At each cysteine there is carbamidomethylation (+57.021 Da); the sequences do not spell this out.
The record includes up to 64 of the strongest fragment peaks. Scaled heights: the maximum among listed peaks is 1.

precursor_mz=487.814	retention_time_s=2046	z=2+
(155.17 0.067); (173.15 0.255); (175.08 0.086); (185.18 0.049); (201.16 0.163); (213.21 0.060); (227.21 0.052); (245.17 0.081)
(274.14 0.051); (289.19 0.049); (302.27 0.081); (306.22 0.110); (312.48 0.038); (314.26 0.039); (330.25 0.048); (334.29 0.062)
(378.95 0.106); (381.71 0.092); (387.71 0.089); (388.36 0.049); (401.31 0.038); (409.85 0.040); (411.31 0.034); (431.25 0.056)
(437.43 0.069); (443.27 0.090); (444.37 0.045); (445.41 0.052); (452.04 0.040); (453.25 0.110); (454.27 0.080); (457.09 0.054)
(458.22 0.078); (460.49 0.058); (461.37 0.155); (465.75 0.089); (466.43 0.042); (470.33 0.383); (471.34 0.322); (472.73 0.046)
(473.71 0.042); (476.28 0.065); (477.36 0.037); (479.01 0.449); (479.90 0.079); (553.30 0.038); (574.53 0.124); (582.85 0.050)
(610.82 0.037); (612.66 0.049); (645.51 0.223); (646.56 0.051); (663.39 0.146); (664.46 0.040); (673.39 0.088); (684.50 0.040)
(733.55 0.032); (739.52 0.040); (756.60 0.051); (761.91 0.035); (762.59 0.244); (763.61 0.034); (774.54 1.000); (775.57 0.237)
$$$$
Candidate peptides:
1. TVEALGLK[+8.0142]K[+8.0142], confident, 99%
Modified residues: a heavy SILAC label on K8 and a heavy SILAC label on K9; Calculated mass: 973.6143 Da; Intensity explained: 48%; Backbone bonds with an ion: 6 of 8; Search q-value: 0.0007; Protein's organism: Staphylococcus aureus; Precursor neutral mass: 973.613 Da
Peak labels:
155.17,y1
461.37,y4
574.53,y5
645.51,y6
774.54,y7
387.71,y7^2
201.16,b2
330.25,b3
401.31,b4
684.50,b7
756.60,y7-H2O
378.95,y7-H2O^2
553.30,b6-H2O
173.15,a2
302.27,a3
479.01,p-H2O^2
646.56,y6 M+1
775.57,y7 M+1

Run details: The analysed material came from Staphylococcus aureus subsp. aureus str. Newman. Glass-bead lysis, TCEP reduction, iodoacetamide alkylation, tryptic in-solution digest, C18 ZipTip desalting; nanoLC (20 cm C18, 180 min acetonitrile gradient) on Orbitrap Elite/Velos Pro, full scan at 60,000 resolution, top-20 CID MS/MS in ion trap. The sample was digested using trypsin. Tandem mass spectra were obtained by CID. Fragments were measured at unit resolution, so match them within 0.5 m/z.